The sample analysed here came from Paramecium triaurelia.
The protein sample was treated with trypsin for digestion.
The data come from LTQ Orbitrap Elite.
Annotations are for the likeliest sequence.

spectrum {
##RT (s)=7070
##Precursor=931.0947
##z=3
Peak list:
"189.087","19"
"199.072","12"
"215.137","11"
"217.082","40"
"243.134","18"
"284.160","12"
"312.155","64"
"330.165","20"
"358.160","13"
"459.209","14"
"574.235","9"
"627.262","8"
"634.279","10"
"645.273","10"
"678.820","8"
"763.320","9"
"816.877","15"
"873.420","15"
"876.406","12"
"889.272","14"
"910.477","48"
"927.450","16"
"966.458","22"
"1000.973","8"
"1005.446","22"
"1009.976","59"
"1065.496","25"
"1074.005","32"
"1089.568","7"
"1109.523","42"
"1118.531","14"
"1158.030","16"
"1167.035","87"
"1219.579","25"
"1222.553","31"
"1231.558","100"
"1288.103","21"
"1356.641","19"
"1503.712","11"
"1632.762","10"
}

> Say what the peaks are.
- 634.279: y5
- 763.320: y6
- 876.406: y7
- 1005.446: y8
- 1118.531: y9
- 1219.579: y10
- 1356.641: y11
- 678.820: y11^2
- 1503.712: y12
- 1632.762: y13
- 816.877: y13^2
- 873.420: y14^2
- 966.458: y15^2
- 1009.976: y16^2
- 1074.005: y17^2
- 1109.523: y18^2
- 1167.035: y19^2
- 1231.558: y20^2
- 1288.103: y21^2
- 217.082: b2
- 330.165: b3
- 459.209: b4
- 574.235: b5
- 645.273: b6
- 1000.973: y16-H2O^2
- 1065.496: y17-NH3^2
- 1158.030: y19-H2O^2
- 1222.553: y20-H2O^2
- 199.072: b2-H2O
- 312.155: b3-H2O
- 627.262: b6-H2O
- 189.087: a2
- 215.137: TI internal
- 243.134: IE internal
- 358.160: IED internal

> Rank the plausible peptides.
  DTIEDAQSWIEFHTLELENSEER	0.99

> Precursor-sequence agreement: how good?
The mass error is +0.1 ppm, as the calculated m/z is 931.0946.

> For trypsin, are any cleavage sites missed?
The peptide contains none.

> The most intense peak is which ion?
m/z 1231.558 corresponds to y20^2, i.e. the last 20 residues (EDAQSWIEFHTLELENSEER), charge 2+.

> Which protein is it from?
Uncharacterized protein (POCTA_138.1.T0740103, A0A8S1W1G2, Paramecium octaurelia), residues 817 to 839 (shared; other genes: 24).